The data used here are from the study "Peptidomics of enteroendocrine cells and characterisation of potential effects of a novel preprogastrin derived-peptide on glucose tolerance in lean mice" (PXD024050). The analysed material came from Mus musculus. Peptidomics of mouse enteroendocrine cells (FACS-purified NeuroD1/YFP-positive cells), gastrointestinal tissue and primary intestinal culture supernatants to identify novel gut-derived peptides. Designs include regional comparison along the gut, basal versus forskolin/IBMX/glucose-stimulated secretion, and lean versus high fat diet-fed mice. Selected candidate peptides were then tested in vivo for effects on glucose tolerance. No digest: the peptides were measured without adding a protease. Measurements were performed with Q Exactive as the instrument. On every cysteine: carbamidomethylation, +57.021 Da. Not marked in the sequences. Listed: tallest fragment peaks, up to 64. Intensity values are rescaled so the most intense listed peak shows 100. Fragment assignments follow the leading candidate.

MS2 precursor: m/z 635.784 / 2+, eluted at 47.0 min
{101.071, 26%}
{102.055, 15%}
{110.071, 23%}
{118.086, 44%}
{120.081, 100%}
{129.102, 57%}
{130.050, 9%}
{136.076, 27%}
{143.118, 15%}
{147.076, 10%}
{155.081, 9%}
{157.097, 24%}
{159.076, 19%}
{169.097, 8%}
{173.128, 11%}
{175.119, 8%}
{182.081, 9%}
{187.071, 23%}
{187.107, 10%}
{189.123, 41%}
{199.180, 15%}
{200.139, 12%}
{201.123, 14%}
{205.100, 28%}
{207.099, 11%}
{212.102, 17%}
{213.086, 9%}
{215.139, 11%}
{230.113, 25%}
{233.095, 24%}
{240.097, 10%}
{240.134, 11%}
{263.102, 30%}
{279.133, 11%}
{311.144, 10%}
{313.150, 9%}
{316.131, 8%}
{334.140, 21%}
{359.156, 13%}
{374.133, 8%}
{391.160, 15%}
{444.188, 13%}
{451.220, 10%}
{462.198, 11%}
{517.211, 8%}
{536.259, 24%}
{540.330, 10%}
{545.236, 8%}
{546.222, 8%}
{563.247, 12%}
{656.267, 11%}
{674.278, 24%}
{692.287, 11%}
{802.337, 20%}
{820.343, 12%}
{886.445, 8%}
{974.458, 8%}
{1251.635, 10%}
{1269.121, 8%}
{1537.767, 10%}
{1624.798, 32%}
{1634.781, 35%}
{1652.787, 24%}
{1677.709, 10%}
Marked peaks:
  118.086 y1 +V
  189.123 y2 +A
  451.220 y4 +FD
  233.095 b2 +TM
  334.140 b3 +T
  462.198 b4 +Q
  563.247 b5 +T
  692.287 b6 +E
  820.343 b7 +Q
  316.131 b3-H2O
  444.188 b4-H2O
  545.236 b5-H2O
  546.222 b5-NH3
  674.278 b6-H2O
  802.337 b7-H2O
  205.100 a2
  359.156 int. QTE
  391.160 int. QFD
  101.071 immonium Q
  102.055 immonium E
  120.081 immonium F
First choice: TMTQTEQFDAV (0.99)
PTMs: none; Elemental formula: C53H83N13O21S; Calculated monoisotopic mass: 1269.5547 Da; Intensity explained: 41%; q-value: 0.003; Protein's organism: Mus musculus